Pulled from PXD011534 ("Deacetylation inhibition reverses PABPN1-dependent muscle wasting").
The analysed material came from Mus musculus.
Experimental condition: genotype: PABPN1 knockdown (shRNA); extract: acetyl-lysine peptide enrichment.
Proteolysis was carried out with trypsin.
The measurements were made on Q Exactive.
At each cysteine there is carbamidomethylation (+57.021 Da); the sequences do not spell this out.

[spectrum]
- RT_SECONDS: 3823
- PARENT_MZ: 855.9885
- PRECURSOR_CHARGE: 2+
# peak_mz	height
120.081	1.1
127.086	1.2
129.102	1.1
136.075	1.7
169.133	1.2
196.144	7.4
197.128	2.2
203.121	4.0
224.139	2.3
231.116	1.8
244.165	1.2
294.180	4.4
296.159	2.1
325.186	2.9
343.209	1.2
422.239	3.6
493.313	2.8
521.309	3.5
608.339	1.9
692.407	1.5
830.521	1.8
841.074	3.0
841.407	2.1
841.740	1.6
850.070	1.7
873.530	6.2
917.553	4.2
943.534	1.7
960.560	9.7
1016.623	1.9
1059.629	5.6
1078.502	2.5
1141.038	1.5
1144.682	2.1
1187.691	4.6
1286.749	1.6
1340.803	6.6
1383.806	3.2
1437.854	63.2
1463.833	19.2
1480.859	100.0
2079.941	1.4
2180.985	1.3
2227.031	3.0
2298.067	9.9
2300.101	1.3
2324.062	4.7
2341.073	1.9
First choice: MVPPVQVSPLIK(carb)FGR - 80%
Ions assigned: 1480.859 (y13), 1463.833 (y13-NH3), 960.560 (y8), 873.530 (y7), 1059.629 (y9), 1187.691 (y10), 294.180 (VPP internal), 203.121 (a2), 422.239 (PPVQ internal), 521.309 (y9-H2O++), 1383.806 (y12), 325.186 (PVQ internal), 197.128 (VP internal), 608.339 (PPVQVS internal), 231.116 (b2), 943.534 (y8-NH3), 1286.749 (y11), 692.407 (y12++), 169.133 (VP-CO internal), 120.081 (imm. F)